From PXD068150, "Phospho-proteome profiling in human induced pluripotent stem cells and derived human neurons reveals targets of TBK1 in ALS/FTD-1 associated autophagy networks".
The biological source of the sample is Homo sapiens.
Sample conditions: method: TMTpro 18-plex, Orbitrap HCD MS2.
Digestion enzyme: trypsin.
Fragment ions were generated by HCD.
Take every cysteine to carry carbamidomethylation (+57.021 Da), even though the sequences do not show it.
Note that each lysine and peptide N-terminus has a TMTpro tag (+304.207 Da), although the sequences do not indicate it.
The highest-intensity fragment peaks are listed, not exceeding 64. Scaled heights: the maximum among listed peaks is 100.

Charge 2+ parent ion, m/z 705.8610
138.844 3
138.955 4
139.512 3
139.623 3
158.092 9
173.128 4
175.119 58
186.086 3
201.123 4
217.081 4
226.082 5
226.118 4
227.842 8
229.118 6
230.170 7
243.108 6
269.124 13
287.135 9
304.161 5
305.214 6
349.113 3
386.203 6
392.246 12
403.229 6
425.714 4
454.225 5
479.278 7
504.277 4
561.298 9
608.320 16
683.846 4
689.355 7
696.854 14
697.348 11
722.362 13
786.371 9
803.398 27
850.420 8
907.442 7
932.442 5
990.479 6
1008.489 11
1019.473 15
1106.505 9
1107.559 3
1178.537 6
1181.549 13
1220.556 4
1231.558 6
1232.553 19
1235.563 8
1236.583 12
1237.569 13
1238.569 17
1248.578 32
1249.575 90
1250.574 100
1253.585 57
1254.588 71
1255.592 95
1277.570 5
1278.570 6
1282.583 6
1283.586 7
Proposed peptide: SSENQGTVER
How sure: confident, 99%
Modifications: only the fixed ones
Precursor mass error: +0.2 ppm
Matched intensity: 30%
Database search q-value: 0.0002
From protein: Protein PRRC2B (PRRC2B, Q5JSZ5)
Protein positions: 291-300
Species: Homo sapiens
Peak assignments: y1 +R (175.12), y2 +E (304.16), y3 +V (403.23), y4 +T (504.28), y5 +G (561.30), y6 +Q (689.36), y7 +N (803.40), y8 +E (932.44), y9 +S (1019.47), b1 +S (392.25), b2 +S (479.28), b3 +E (608.32), b4 +N (722.36), b5 +Q (850.42), b6 +G (907.44), b7 +T (1008.49), b8 +V (1107.56), y1-NH3 (158.09), y2-NH3 (287.14), y3-NH3 (386.20), y7-NH3 (786.37), b7-H2O (990.48), p-H2O²⁺ (696.85), p-NH3²⁺ (697.35), tag ion (305.21)